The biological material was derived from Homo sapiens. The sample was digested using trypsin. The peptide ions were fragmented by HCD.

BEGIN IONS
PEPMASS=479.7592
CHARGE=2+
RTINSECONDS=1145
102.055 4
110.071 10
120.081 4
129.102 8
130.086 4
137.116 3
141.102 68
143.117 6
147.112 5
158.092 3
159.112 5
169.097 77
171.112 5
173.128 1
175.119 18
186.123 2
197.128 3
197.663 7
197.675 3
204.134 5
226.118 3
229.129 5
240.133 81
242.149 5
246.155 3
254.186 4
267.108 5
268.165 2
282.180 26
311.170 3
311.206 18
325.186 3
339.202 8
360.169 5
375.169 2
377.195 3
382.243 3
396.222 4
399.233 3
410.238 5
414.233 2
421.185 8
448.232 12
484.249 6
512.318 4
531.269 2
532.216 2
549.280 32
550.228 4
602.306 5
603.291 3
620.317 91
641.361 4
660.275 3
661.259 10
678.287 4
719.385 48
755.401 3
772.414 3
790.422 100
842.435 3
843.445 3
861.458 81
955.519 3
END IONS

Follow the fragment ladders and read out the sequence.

Converting the precursor at m/z 479.7592 (2+) to neutral mass gives 957.504 Da.

The y series is read from the C-terminus and starts from water plus a proton (19.018):
y1 175.119: +156.101 = R
y2 246.155: +71.036 = A
y3 377.195: +131.040 = M
y4 448.232: +71.037 = A
y5 549.280: +101.048 = T
y6 620.317: +71.037 = A
y7 719.385: +99.068 = V
y8 790.422: +71.037 = A
y9 861.458: +71.036 = A
Beyond the last y ion, up to the whole peptide (MH+): 97.05 = P

The b ions, taken from the N-terminus, build up from a proton (1.007):
b2 169.097: +168.090 = a gap, perhaps A + P
b3 240.133: +71.036 = A
b4 339.202: +99.069 = V
b5 410.238: +71.036 = A

The assignment is PAAVATAMAR, and calculation gives its mass as 957.507 Da.

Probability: 0.99
Explained peaks: 790.42 -> y(8) | 620.32 -> y(6) | 861.46 -> y(9) | 240.13 -> b(3) | 169.10 -> b(2) | 141.10 -> a(2) | 719.39 -> y(7) | 549.28 -> y(5) | 311.21 -> a(4) | 175.12 -> y(1) | 448.23 -> y(4) | 339.20 -> b(4) | 143.12 -> AV-CO internal | 242.15 -> AAV internal | 360.17 -> y(3)-NH3 | 171.11 -> AV internal | 229.13 -> y(2)-NH3 | 602.31 -> y(6)-H2O | 410.24 -> b(5) | 158.09 -> y(1)-NH3 | 246.16 -> y(2) | 377.20 -> y(3) | 772.41 -> y(8)-H2O | 382.24 -> a(5) | 843.45 -> y(9)-H2O | 603.29 -> y(6)-NH3 | 375.17 -> ATAM internal | 531.27 -> y(5)-H2O